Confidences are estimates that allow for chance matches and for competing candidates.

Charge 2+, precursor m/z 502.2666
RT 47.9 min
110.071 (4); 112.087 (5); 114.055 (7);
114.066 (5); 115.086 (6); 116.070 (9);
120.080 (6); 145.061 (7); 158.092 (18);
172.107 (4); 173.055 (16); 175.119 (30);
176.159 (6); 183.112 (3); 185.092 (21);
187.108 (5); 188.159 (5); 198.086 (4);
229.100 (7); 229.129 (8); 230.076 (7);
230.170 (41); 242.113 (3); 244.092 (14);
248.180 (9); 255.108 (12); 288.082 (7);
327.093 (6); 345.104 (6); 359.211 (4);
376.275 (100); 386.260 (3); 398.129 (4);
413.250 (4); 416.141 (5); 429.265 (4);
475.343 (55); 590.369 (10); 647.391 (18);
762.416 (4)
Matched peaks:
y1+: 376.28
y2+: 475.34
y3+: 590.37
y4+: 647.39
y5+: 762.42
b1+: 114.06
b2+: 185.09
b3+: 242.11
internal-GD-CO: 145.06
internal-GD: 173.06
internal-GDG: 230.08
internal-AGD: 244.09
internal-DGD: 288.08
internal-GDGD: 345.10
tag ion: 230.17
Proposed peptides:
  [Acetyl]-AAGDGDVK[TMT6plex]	0.99
Modified residues: acetylation on the N-terminus and a TMT 6/10/11-plex tag on K8
Molecular formula: C39[13C]4H71N10[15N]O16
Calculated mass: 1002.5185 Da
Mass error: +0.2 ppm
Cleavages seen: 7 of 7
Protein: Membrane-associated progesterone receptor component 2 (PGRMC2, O15173)
Protein positions: 2-9
Organism: Homo sapiens
Measured neutral mass: 1002.519 Da
Order taken from the database: none

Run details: The sample was prepared from Homo sapiens. Recorded for this sample: strain: KKU-213; material: biliary tract cancer cells; extract: whole proteome. Protease used: trypsin. Instrument: Q Exactive.